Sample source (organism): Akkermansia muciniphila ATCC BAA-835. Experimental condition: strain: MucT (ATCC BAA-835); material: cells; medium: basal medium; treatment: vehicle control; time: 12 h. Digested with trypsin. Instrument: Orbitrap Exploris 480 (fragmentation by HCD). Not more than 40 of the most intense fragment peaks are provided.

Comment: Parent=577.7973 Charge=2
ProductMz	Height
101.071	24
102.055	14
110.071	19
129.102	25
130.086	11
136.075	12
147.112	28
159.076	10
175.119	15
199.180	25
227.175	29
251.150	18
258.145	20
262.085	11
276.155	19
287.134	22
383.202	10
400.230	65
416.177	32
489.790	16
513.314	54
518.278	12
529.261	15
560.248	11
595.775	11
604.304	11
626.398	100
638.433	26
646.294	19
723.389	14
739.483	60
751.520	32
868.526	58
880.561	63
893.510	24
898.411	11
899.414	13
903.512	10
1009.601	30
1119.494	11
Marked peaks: y1 147.112, y8 893.510, b2 262.085, y1-H2O 129.102, y1-NH3 130.086, Q immonium 101.071, Y immonium 136.075
Putative peptide: NM(+15.99)GLSQYVVK
Confidence in the match: 0.60
Observed mass: 1153.580 Da
Probably mixed in: TGQEIILPQR (2+, m/z 577.83): b2 159.076, y1 175.119, b3 287.134, y3 400.230, b4 416.177, y4 513.314, b5 529.261, y5 626.398, y6 739.483, y7 868.526